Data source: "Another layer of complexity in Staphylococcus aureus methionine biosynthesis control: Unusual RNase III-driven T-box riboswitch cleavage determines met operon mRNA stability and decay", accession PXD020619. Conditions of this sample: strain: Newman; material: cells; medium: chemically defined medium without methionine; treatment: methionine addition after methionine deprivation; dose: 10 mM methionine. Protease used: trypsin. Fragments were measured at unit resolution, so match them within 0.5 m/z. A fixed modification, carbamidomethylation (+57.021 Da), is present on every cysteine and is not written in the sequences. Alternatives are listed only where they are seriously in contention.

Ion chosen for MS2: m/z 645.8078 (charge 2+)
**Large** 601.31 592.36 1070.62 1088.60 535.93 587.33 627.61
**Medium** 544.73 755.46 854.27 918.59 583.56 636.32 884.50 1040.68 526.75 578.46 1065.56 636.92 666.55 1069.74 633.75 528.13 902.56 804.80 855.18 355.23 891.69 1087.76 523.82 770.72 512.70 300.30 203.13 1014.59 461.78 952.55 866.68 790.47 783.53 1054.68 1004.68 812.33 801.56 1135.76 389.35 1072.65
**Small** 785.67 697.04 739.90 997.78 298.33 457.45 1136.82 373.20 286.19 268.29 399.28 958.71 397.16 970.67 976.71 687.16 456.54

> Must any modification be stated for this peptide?
Yes, as follows: a heavy SILAC label on K5.

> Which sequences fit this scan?
EDQYK(+8.01)ETWLA (confident)

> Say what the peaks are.
y2 at 203.13; b3-H2O at 355.23; b3 at 373.20; y3 at 389.35; y8 2+ at 523.82; b8-H2O 2+ at 535.93; b9 2+ at 601.31; parent-H2O 2+ at 636.92; y6 at 755.46; b6-H2O at 783.53; b6 at 801.56; b7-H2O at 884.50; b7 at 902.56; y7 at 918.59; b8-H2O at 1070.62; b8 at 1088.60

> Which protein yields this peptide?
Uncharacterized protein (NWMN_0775, A0A0H3KF92), residues 109 to 118.